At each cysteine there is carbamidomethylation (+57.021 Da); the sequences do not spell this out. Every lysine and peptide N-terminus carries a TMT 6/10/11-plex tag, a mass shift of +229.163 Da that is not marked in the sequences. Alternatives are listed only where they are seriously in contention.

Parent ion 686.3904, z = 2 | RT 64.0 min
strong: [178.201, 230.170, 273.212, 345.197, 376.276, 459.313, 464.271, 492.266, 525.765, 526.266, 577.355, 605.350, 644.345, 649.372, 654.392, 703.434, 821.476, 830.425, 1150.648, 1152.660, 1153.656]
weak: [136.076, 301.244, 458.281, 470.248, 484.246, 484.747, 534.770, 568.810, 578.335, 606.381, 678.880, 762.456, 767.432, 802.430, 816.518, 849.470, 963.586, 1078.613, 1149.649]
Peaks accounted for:
230.170 intact tag
345.197 b1
376.276 y1
459.313 y2-CH4SO
464.271 a2
492.266 b2
577.355 a3
605.350 b3
606.381 y3-CH4SO
654.392 parent-CH4SO++
703.434 y4-CH4SO
767.432 y4
816.518 y5-CH4SO
821.476 a5
849.470 b5
963.586 y6-CH4SO
Match: DFLPFM[Oxidation]K
Est. probability: 99%
Other contenders: none
Mods: oxidation on M6; Formula: C60[13C]8H104N10[15N]2O15S; Mass error: -0.8 ppm; Share of listed intensity explained: 71%; Bonds covered: 5 of 6; Precursor neutral mass: 1370.766 Da

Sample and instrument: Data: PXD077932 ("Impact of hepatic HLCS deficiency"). The sample material stems from Mus musculus. Peptides were produced with trypsin as the protease. Fragmentation by HCD; spectra measured on Orbitrap Fusion Lumos.